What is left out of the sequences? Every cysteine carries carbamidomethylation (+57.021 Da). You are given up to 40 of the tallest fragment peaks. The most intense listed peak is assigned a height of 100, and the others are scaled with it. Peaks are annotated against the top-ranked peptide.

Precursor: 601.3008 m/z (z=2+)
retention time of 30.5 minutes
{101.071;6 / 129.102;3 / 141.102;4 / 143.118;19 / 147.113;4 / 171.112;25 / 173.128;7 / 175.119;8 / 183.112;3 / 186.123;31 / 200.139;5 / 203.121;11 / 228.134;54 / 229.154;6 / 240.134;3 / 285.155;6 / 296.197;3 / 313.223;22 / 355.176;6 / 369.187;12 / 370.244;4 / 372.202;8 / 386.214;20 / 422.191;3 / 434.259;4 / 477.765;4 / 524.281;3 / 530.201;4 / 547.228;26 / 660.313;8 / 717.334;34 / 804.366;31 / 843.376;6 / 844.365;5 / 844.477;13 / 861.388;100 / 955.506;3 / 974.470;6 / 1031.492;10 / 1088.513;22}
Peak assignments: 175.119 y1, 547.228 y4, 660.313 y5, 717.334 y6, 804.366 y7, 861.388 y8, 974.470 y9, 1031.492 y10, 1088.513 y11, 171.112 b2, 228.134 b3, 369.187 y3-H2O, 530.201 y4-NH3, 843.376 y8-H2O, 844.365 y8-NH3, 422.191 y8-H2O^2, 524.281 b7-H2O, 143.118 a2, 200.139 a3, 285.155 int GGLG
Call: LGGLGSGICPN[Deamidated]R
Assignment confidence: confident
Molecular formula: C49H84N16O17S
Calculated mass: 1200.5921 Da
Explained intensity: 70%
Organism: Homo sapiens
Order not shown by the fragments: C9-N11

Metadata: The sample is from Homo sapiens. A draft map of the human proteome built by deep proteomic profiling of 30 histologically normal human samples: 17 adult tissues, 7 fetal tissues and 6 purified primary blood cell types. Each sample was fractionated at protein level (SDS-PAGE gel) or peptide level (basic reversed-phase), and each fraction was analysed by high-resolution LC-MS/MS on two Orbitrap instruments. Sample conditions: clinical group: histologically normal; time: adult; material: liver; extract: basic reversed-phase peptide fractionation; method: basic reversed-phase fractionation, LTQ Orbitrap Velos; fraction: 10. The data were collected using HCD fragmentation.